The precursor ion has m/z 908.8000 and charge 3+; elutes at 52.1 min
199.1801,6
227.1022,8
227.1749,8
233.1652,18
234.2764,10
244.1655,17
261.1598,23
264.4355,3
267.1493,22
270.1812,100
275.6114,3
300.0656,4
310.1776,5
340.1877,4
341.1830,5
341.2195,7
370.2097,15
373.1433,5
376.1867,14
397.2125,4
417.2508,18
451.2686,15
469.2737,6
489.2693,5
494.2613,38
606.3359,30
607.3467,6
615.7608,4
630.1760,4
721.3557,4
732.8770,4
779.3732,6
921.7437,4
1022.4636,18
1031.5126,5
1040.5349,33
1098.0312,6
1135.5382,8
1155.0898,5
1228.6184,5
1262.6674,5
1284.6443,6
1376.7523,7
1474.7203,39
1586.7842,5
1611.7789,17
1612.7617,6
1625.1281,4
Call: [Carbamyl]-ILFLDPSGKVHPEIINENGNPSYK [0.90]
Theoretical neutral mass: 2723.3919 Da | Share of listed intensity explained: 74% | Bonds covered: 13 of 23 | Precursor neutral mass: 2723.378 Da | Order not shown by the fragments: P6-V10, P12-I14, N16-E17, N18-N20, Y23-K24
Ion assignments: b2 = 270.18, y13 = 1474.72, y4 = 494.26, y19²⁺ = 1040.53, int. PSGKVH = 606.34, int. LF = 261.16, y9 = 1022.46, b3 = 417.25, int. LF-CO = 233.17, y14 = 1611.78, int. PSGK = 370.21, int. FLD = 376.19, y10 = 1135.54, int. PE = 227.10, int. II = 227.17, int. IIN = 341.22, y20²⁺ = 1098.03, y23²⁺ = 1284.64, y7 = 779.37, int. II-CO = 199.18, y19-H2O²⁺ = 1031.51, int. LFLD = 489.27, y2 = 310.18, y3 = 397.21, int. PEI = 340.19

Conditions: The biological source of the sample is Homo sapiens. Tissue protein digested; peptides fractionated by basic reversed-phase LC into 12 fractions; label-free LC-MS/MS on Q Exactive (data-dependent acquisition), duplicate injections. The sample: material: lung tissue; clinical group: adjacent non-tumor lung; method: label-free LC-MS/MS, Q Exactive, basic reversed-phase fractionation; fraction: bRPLC fraction 08. Proteins were cut into peptides with trypsin. Method used for fragmentation: HCD.